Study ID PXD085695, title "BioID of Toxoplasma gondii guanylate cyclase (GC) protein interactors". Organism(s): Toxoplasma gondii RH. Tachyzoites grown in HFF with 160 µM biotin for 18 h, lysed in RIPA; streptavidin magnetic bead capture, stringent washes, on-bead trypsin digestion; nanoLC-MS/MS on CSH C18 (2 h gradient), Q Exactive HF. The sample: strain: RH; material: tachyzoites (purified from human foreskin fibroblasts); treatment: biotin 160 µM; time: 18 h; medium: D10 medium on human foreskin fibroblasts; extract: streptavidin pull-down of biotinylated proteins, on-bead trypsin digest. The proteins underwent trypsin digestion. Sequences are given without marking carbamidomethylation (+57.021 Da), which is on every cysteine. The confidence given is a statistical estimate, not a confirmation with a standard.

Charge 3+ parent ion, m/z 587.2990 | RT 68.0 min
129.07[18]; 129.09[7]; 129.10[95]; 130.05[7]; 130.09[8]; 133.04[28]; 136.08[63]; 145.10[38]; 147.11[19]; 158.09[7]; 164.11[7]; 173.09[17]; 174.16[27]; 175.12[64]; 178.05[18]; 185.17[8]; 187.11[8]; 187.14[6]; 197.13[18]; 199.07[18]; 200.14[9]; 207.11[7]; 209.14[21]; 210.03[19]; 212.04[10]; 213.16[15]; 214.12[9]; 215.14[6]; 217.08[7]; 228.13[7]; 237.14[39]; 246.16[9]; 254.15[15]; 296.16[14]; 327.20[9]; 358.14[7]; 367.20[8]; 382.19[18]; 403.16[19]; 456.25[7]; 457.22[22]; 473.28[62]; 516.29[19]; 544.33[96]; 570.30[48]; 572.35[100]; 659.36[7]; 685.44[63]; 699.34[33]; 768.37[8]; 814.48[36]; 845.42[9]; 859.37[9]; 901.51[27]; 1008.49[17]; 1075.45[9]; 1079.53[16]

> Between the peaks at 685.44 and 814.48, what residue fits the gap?
The gap is 129.04, which matches glutamate (E), residue mass 129.04.

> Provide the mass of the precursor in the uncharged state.
Evaluating 3 × (m/z − 1.00728) gives 1758.875 Da.

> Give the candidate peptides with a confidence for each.
HVYGIECSEIVNIAR
Conf.: 0.99

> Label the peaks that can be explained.
imm. C(cam) = 133.04; imm. Y = 136.08; y1-NH3 = 158.09; y1 = 175.12; internal IV-CO = 185.17; internal SE-H2O = 199.07; internal NI-CO = 200.14; a2 = 209.14; internal IV = 213.16; internal VN = 214.12; internal SE = 217.08; internal NI = 228.13; b2 = 237.14; y2 = 246.16; internal IVN = 327.20; b3-H2O = 382.19; y4-NH3 = 456.25; b4 = 457.22; y4 = 473.28; b5 = 570.30; y5 = 572.35; y6 = 685.44; b6 = 699.34; y7 = 814.48; b7 = 859.37; y8 = 901.51; b9 = 1075.45

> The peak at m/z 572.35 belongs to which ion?
The peak at m/z 572.35 is the ion y5, which here means the last 5 residues (VNIAR), charge 1+.

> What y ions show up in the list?
y1, y2, y4, y5, y6, y7 and y8.

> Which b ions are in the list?
b2, b4, b5, b6, b7 and b9.